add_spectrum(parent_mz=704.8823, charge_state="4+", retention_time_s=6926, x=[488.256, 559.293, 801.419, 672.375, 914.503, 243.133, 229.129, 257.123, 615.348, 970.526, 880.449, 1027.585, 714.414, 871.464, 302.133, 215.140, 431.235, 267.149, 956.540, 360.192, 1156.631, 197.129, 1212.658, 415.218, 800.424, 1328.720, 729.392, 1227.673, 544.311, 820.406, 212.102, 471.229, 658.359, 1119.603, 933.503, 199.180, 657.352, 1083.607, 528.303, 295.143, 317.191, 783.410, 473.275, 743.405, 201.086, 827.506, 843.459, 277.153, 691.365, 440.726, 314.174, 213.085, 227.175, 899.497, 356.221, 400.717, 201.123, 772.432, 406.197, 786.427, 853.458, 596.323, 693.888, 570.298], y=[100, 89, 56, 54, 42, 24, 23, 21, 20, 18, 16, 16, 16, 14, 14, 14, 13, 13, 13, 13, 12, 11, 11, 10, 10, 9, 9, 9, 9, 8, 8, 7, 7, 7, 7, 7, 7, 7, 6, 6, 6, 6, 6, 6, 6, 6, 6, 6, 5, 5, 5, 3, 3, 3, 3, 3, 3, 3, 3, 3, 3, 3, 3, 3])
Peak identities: 197.13 [int. PV]; 199.18 [int. IL-CO]; 201.09 [int. AE]; 215.14 [int. LT]; 227.18 [int. IL]; 229.13 [y2-NH3]; 243.13 [int. LE]; 257.12 [b4]; 277.15 [int. YL]; 302.13 [int. TAE]; 317.19 [y3]; 360.19 [int. PVY]; 406.20 [int. LEY]; 415.22 [int. LTAE]; 431.24 [y4]; 471.23 [y5-NH3]; 473.28 [int. PVYL]; 488.26 [y5]; 544.31 [int. PVYLA]; 559.29 [y6]; 570.30 [y11-NH3++]; 615.35 [int. PVYLAA]; 672.38 [y7]; 729.39 [b8]; 772.43 [a9]; 783.41 [y8-H2O]; 800.42 [b9]; 801.42 [y8]; 853.46 [b10-H2O]; 871.46 [b10]; 914.50 [y9]; 970.53 [b11]; 1027.59 [y10]; 1083.61 [b12]; 1156.63 [y11]; 1212.66 [b13]; 1227.67 [y12]; 1328.72 [y13]
Ranked matches:
* GAGAPVYLAAVLEYLTAEILELAGNAAR (near certain, 99%)
Modified residues: none | Molecular formula: C128H206N32O39 | Monoisotopic mass: 2815.5120 Da | Mass error: -4.2 ppm | Bonds covered: 18 of 27 | Precursor neutral mass: 2815.500 Da

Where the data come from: Sampled organism(s): Homo sapiens. Experimental condition: material: lung tissue; clinical group: lung adenocarcinoma tumor; method: nanoLC-MS/MS, Q Exactive Plus, data-dependent, label-free. The spectra were recorded with HCD fragmentation.